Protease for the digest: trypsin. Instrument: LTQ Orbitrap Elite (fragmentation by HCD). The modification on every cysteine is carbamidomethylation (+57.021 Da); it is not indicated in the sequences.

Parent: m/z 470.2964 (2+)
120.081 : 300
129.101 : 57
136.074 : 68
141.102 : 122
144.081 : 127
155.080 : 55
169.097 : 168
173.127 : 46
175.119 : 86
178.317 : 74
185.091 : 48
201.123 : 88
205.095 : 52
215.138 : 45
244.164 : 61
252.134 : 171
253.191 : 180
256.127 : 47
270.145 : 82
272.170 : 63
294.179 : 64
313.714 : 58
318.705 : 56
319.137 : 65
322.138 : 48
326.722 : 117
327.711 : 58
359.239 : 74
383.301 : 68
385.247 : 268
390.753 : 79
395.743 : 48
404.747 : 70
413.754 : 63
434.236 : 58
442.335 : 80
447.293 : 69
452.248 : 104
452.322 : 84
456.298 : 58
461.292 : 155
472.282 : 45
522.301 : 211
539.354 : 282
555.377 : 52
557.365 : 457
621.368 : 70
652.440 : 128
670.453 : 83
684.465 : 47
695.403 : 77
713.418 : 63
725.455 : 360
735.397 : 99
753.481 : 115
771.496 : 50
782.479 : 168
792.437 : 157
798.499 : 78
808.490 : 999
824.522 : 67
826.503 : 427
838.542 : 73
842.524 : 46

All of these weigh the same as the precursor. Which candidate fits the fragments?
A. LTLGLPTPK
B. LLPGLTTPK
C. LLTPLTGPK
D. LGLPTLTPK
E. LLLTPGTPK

LTLGLPTPK, option A.

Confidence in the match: highly likely, 90%
Matched peaks: y2 244.164 | y7 725.455 | y8 826.503 | y8^2 413.754 | b2 215.138 | b4 385.247 | y1-18 129.101 | y8-18 808.490 | y8-18^2 404.747 | precursor-18^2 461.292